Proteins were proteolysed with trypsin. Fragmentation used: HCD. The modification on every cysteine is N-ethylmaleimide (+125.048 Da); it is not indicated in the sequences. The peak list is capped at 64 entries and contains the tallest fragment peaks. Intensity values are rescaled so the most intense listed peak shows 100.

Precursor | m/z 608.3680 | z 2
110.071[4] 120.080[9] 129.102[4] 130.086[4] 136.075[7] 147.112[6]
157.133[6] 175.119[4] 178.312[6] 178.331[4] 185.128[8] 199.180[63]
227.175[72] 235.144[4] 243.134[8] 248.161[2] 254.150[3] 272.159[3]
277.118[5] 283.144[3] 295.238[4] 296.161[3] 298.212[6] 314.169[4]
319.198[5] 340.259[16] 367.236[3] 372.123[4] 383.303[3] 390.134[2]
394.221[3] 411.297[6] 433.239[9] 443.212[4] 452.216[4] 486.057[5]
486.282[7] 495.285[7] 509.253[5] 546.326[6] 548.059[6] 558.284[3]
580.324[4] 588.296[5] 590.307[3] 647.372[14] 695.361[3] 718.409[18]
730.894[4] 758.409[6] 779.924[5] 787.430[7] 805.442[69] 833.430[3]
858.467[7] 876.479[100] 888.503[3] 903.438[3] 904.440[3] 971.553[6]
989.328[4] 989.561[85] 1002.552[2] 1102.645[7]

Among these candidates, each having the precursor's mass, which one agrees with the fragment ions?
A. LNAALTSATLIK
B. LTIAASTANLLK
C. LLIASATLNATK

Candidate C: LLIASATLNATK. b and y ions matched to peaks: 2 for A, 3 for B and 15 for C.

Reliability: 99%
Annotation: 147.11 = y(1); 248.16 = y(2); 319.20 = y(3); 433.24 = y(4); 546.33 = y(5); 647.37 = y(6); 718.41 = y(7); 805.44 = y(8); 876.48 = y(9); 989.56 = y(10); 495.29 = y(10)++; 1102.65 = y(11); 227.18 = b(2); 340.26 = b(3); 411.30 = b(4); 129.10 = y(1)-H2O; 130.09 = y(1)-NH3; 787.43 = y(8)-H2O; 394.22 = y(8)-H2O++; 858.47 = y(9)-H2O; 971.55 = y(10)-H2O; 486.28 = y(10)-H2O++; 199.18 = a(2); 383.30 = a(4); 157.13 = int IA-CO; 185.13 = int IA; 254.15 = int IAS-H2O; 272.16 = int IAS; 298.21 = int LIA